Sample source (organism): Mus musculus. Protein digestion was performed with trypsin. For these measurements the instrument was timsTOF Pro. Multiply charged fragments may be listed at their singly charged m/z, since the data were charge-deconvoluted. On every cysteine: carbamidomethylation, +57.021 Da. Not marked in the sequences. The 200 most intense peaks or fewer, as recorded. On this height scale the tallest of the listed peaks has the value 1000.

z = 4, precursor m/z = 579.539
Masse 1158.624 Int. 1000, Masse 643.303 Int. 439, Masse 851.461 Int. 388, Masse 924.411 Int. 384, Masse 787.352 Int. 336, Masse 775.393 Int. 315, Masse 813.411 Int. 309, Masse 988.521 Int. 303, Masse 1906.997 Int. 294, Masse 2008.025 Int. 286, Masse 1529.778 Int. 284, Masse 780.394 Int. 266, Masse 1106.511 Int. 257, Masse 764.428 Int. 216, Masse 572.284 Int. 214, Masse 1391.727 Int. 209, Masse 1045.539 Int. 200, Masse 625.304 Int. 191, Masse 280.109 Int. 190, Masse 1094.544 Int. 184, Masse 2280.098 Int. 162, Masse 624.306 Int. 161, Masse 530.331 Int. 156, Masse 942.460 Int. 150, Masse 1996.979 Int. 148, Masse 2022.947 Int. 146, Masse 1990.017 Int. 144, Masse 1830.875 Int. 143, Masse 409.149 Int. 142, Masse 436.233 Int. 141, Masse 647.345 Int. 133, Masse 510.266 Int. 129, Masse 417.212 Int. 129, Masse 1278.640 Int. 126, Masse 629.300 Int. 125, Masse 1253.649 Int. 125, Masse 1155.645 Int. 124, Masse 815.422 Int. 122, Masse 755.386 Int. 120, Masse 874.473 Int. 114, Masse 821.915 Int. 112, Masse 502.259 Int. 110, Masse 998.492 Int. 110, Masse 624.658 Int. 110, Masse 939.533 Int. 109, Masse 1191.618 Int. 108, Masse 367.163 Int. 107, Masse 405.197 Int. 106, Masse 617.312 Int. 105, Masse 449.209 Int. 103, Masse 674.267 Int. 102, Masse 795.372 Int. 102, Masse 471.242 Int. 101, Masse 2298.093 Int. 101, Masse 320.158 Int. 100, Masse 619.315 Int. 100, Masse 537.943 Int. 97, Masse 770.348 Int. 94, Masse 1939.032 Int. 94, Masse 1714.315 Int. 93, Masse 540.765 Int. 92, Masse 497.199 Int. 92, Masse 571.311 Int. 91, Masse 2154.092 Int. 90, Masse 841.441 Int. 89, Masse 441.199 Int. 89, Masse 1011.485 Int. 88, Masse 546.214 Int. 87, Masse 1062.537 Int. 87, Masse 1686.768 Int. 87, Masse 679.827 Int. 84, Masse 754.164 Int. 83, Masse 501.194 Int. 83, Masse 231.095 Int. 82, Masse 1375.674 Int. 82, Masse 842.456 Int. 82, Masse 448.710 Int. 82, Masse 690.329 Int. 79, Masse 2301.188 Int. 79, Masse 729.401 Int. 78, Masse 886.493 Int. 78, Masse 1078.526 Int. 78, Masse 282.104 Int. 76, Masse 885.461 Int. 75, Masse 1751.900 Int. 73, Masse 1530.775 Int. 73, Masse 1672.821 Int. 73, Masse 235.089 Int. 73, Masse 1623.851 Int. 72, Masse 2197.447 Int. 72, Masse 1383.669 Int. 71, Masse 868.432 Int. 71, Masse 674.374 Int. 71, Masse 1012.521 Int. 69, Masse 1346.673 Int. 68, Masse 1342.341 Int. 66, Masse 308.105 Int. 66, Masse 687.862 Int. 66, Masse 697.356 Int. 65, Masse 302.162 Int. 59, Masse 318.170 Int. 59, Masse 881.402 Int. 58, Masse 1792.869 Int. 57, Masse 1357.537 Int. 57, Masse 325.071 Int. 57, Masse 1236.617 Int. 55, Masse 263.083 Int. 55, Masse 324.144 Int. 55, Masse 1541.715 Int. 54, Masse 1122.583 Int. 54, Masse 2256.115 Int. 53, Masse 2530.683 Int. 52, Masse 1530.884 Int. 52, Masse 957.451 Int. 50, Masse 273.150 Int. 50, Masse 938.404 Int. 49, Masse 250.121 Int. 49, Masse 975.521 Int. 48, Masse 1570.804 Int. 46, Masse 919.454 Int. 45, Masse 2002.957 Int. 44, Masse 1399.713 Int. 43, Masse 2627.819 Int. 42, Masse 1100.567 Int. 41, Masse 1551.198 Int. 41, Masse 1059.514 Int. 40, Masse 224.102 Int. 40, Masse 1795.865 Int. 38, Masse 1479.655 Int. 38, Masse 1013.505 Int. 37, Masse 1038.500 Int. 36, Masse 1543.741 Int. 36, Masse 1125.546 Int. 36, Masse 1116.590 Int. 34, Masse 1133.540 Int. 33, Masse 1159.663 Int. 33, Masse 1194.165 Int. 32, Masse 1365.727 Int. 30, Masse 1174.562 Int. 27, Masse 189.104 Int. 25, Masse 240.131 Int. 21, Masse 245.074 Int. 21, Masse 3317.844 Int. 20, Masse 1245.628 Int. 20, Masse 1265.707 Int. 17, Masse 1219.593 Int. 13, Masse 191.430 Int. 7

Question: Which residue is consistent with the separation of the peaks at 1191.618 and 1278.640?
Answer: Subtraction gives 87.022, which matches the residue mass of serine (S) (87.032).

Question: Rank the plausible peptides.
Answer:
#1 CFTHQIHLSIHQGIHTEEK, probability 99%

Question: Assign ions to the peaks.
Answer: 280.109: a2; 308.105: b2; 405.197: y3; 409.149: b3; 436.233: int(IHQG); 471.242: y8++; 497.199: int(HTEE); 510.266: y13+++; 546.214: b4; 619.315: b10++; 625.304: y5-H2O; 643.303: y5; 674.267: b5; 687.862: y12-NH3++; 780.394: b13++; 787.352: b6; 813.411: y7; 885.461: y15++; 924.411: b7; 1011.485: b17-H2O++; 1078.526: y9; 1106.511: b9-H2O; 1174.562: y10-NH3; 1191.618: y10; 1219.593: b10-H2O; 1278.640: y11; 1391.727: y12; 1541.715: b13-H2O; 1623.851: y14-H2O; 1672.821: b14; 1751.900: y15-H2O; 1792.869: b15-NH3; 1906.997: y16; 1990.017: y17-H2O; 2008.025: y17; 2022.947: b17-NH3

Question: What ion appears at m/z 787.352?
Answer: m/z 787.352 is assigned as b6, that is, the first 6 residues (CFTHQI), charge 1+.

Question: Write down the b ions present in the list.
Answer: b2, b3, b4, b5, b6, b7, b10, b13 and b14.

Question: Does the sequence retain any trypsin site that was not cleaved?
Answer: No missed cleavages.